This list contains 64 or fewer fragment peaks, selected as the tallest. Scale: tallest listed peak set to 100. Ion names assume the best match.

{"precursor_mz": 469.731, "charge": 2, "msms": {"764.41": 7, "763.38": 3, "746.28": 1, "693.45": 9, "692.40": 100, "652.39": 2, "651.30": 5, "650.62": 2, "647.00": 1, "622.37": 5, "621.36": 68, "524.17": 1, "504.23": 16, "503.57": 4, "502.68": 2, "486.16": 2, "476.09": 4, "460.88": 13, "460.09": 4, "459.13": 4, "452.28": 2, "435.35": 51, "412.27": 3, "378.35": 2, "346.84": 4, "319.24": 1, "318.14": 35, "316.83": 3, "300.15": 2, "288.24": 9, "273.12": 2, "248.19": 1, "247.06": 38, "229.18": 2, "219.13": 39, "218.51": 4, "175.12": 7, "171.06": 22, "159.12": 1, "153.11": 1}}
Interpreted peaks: y1 175.12 | y2 288.24 | y3 435.35 | y4 621.36 | y5 692.40 | y5++ 346.84 | y6++ 412.27 | b2 247.06 | b3 318.14 | b4 504.23 | b5 651.30 | b6 764.41 | b3-H2O 300.15 | b4-H2O 486.16 | a2 219.13 | parent-H2O++ 460.88 | immonium W 159.12 | y4 iso1 622.37 | b5 iso1 652.39 | y5 iso1 693.45
Candidates:
* DMAWFLR (99%)
Modified residues: none | Intensity explained: 86% | Bond coverage: 6 of 6 | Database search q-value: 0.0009 | Protein match: Phycobiliprotein ApcE (apcE, O68973) | Observed mass: 937.447 Da | Residues the ladder does not order: none

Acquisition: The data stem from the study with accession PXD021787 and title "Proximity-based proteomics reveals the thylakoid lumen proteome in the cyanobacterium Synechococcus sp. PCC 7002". Species in the dataset: Synechococcus sp. and Picosynechococcus sp. PCC 7002. Experimental condition: strain: PCC 7002; material: cells; medium: A+ medium, 37 °C, continuous light; treatment: biotin-phenol 2.5 mM 30 min then H2O2 10 mM 1 min (APEX2 labelling); extract: streptavidin enrichment of biotinylated proteins, on-bead trypsin digest. Digested with trypsin. Mass spectrometer: Q Exactive HF-X. Expect fragment mass errors of up to 0.5 m/z.